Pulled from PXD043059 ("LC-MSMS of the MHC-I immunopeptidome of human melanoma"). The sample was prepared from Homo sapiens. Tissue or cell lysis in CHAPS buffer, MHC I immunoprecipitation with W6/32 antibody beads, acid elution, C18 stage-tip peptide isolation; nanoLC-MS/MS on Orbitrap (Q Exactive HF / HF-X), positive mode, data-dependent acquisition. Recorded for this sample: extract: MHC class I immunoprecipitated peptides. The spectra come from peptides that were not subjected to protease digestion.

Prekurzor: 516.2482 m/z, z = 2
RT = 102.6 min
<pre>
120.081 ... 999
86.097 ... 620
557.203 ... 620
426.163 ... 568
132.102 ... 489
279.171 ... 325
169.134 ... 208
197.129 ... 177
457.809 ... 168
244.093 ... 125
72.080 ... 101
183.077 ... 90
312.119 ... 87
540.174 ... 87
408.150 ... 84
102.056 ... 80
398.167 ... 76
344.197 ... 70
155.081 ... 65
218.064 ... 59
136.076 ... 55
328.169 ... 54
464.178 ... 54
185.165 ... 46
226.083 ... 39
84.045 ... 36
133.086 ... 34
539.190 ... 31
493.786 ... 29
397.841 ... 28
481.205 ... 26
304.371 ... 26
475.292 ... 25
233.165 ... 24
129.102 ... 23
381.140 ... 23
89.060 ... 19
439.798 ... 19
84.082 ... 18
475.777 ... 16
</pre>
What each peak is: immonium V = 72.080 | a1 = 84.045 | immonium L/I = 86.097 | immonium E = 102.056 | immonium F = 120.081 | y1 = 132.102 | a2 = 155.081 | int. PV-CO = 169.134 | b2 = 183.077 | int. PV = 197.129 | int. EN-H2O = 226.083 | int. EN = 244.093 | y2 = 279.171 | b3 = 312.119 | int. MPV = 328.169 | int. PVF = 344.197 | a4 = 398.167 | b4-H2O = 408.150 | b4 = 426.163 | y4 = 475.292 | b5-H2O = 539.190 | b5-NH3 = 540.174 | b5 = 557.203
Proposed sequence: [-17.0265]-QAENMPVFL - almost certain
PTMs: cyclisation to pyroglutamate on the N-terminus | Formula: C47H70N10O14S | Share of listed intensity explained: 88% | Cleavages seen: 6 of 8 | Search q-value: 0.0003 | Protein: Interleukin-1 beta (IL1B, P01584) | Position in protein: 242-250 | Organism: Homo sapiens